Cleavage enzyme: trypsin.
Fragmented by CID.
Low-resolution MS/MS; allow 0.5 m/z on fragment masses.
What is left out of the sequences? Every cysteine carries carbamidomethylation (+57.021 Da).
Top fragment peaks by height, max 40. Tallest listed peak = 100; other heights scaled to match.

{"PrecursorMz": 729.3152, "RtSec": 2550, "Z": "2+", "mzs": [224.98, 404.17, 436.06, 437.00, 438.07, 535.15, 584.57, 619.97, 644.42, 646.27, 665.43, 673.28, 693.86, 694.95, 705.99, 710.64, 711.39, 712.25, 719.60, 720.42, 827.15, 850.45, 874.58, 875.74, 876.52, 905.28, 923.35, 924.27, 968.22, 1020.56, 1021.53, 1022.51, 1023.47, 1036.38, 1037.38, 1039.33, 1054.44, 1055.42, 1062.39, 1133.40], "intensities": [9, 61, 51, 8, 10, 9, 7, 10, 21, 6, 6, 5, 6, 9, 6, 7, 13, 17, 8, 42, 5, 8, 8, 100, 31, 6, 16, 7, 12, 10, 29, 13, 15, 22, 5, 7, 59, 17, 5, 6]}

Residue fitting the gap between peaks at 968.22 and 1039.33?
The step is 71.11; alanine (A) has residue mass 71.04 and matches it.

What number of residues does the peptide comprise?
13 residues.

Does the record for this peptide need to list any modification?
No, none.

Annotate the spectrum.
{"y3 +PCK": 404.17, "y4 +M": 535.15, "y8": 968.22, "y9 +A": 1039.33, "y11²⁺ +TF": 644.42, "y12²⁺ +V": 693.86, "b9": 923.35, "b10 +M": 1054.44, "b9-H2O": 905.28, "b10-H2O": 1036.38, "b11-H2O": 1133.40, "precursor-H2O²⁺": 720.42, "b9 13C": 924.27, "b10 13C": 1055.42}

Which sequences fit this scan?
AVTFACSDAMPCK (0.99)

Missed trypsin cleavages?
Zero missed sites.